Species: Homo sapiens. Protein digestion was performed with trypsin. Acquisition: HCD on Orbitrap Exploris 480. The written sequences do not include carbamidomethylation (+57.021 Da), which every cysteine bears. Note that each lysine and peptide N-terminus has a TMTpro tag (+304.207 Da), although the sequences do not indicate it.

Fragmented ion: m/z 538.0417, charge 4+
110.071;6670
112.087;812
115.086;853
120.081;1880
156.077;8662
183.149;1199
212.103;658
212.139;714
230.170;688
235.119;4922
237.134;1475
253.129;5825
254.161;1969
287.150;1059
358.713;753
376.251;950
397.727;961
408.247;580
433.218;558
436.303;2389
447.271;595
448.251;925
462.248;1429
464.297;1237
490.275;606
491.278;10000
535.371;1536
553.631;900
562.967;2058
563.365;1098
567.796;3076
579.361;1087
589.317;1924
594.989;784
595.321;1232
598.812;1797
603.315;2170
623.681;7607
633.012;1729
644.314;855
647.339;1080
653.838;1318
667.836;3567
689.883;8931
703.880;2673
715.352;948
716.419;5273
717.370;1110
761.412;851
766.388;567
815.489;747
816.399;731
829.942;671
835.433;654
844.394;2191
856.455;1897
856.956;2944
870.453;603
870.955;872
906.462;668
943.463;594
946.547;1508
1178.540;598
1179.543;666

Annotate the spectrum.
y1 156.077, y2 253.129, y6 716.419, y6++ 358.713, y7 815.489, y7++ 408.247, y14++ 829.942, y14+++ 553.631, b1 376.251, b2 491.278, b4++ 397.727, b5++ 462.248, b7++ 567.796, b8++ 603.315, b9++ 667.836, b10++ 717.370, b12+++ 562.967, b13+++ 595.321, b14+++ 633.012, y2-H2O 235.119, b5-NH3 906.462, b12-NH3++ 835.433, internal PN 212.103, internal PR 254.161, internal FRE 433.218, internal PRPI 464.297, H immonium 110.071, R-NH3 immonium 112.087, F immonium 120.081

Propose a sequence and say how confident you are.
ADFREPNAEVPRPIPH
Assignment confidence: 99%

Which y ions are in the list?
y1, y2, y6, y7 and y14.

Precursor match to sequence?
theoretical_mz=538.0423; error=-1.1 ppm.

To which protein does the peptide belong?
OCIA domain-containing protein 1 (OCIAD1, Q9NX40), residues 5 to 20.